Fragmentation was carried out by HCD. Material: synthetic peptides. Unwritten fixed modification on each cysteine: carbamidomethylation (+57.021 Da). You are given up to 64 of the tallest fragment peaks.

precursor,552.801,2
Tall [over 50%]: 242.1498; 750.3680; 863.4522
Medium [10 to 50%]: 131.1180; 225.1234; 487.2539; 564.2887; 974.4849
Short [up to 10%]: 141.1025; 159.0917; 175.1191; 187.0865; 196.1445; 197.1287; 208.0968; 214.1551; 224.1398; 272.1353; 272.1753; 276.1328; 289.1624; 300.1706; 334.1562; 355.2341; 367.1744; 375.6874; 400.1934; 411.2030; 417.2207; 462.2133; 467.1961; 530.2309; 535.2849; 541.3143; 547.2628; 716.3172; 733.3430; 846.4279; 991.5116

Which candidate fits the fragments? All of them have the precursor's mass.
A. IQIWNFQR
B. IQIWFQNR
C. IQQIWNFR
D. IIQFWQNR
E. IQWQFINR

Answer: B
Counting the matched b and y ions gives 9 for A, 11 for B, 4 for C, 7 for D and 5 for E.

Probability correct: 99%
Ion assignments: y1+ +R (175.1191) | y2+ +N (289.1624) | y3+ +Q (417.2207) | y4+ +F (564.2887) | y5+ +W (750.3680) | y5++ (375.6874) | y6+ +I (863.4522) | y7+ +Q (991.5116) | b2+ +IQ (242.1498) | b3+ +I (355.2341) | b4+ +W (541.3143) | y2-NH3+ (272.1353) | y3-NH3+ (400.1934) | y4-NH3+ (547.2628) | y5-NH3+ (733.3430) | y5-NH3++ (367.1744) | y6-NH3+ (846.4279) | y7-NH3+ (974.4849) | b2-H2O+ (224.1398) | b2-NH3+ (225.1234) | a2+ (214.1551) | IW-CO internal (272.1753) | FQ internal (276.1328) | IW internal (300.1706) | WF internal (334.1562) | WFQ internal (462.2133) | imm W (159.0917)